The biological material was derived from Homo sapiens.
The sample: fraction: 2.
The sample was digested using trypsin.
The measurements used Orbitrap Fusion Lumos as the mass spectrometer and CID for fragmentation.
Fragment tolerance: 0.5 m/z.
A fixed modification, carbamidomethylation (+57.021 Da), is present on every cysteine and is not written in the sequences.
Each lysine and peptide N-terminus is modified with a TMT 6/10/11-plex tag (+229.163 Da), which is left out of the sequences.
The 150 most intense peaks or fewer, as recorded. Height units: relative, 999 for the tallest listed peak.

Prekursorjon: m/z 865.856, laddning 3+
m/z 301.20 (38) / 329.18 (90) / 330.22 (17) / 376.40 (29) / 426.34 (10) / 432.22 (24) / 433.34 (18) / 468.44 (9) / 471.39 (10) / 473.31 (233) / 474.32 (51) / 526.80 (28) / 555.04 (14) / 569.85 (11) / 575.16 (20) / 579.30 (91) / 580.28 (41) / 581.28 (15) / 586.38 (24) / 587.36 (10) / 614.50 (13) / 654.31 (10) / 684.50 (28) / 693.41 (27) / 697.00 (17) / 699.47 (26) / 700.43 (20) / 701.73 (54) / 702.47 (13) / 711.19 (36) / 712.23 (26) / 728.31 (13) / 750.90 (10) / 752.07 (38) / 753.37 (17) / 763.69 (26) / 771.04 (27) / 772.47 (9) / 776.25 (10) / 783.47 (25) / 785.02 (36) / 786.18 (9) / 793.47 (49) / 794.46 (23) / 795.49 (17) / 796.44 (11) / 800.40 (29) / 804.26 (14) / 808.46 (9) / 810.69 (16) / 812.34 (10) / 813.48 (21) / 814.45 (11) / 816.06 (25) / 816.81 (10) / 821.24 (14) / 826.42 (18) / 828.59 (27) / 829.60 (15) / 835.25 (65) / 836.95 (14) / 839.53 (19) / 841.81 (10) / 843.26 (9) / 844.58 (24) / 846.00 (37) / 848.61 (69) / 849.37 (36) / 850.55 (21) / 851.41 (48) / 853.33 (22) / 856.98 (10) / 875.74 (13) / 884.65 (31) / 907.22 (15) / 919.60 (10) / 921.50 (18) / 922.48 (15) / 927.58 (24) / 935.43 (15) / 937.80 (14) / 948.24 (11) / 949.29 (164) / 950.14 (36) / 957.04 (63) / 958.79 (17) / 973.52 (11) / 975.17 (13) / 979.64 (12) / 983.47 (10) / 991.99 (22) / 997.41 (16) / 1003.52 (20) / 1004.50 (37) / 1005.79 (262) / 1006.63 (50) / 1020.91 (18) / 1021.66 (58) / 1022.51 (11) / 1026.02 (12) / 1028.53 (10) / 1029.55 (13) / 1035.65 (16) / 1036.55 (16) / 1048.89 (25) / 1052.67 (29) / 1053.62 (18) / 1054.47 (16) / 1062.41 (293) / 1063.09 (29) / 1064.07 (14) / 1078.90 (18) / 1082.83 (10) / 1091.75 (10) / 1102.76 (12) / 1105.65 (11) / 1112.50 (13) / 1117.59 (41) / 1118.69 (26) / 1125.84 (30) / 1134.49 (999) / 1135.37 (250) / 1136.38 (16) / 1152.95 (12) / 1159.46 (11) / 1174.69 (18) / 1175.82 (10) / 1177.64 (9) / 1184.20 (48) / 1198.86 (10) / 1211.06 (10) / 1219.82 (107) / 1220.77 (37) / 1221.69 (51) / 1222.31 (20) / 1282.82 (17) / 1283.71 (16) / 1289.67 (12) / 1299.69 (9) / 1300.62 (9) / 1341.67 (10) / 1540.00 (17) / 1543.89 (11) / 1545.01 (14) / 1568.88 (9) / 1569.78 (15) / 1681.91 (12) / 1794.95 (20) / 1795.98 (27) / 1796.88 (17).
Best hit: VPEEVLRPGTLFTVELLPK, probability 99%
Molecular formula: C116[13C]8H205N25[15N]2O32 | Theoretical neutral mass: 2594.5453 Da | Bond coverage: 11 of 18 | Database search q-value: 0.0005 | Protein match: 3'-5' exoribonuclease HELZ2 (HELZ2, Q9BYK8) | Location: 2325-2343 | Measured neutral mass: 2594.546 Da
Labelled peaks: 376.40 = y1; 473.31 = y2; 586.38 = y3; 699.47 = y4; 828.59 = y5; 927.58 = y6; 1134.49 = y18(2+); 329.18 = b1; 684.50 = b4; 783.47 = b5; 1052.67 = b7; 526.80 = b7(2+); 711.19 = b11(2+); 835.25 = b13(2+); 884.65 = b14(2+); 949.29 = b15(2+); 1005.79 = b16(2+); 1062.41 = b17(2+); 579.30 = y8-H2O(2+); 301.20 = a1; 474.32 = y2 M+1; 587.36 = y3 M+1; 829.60 = y5 M+1; 1053.62 = b7 M+1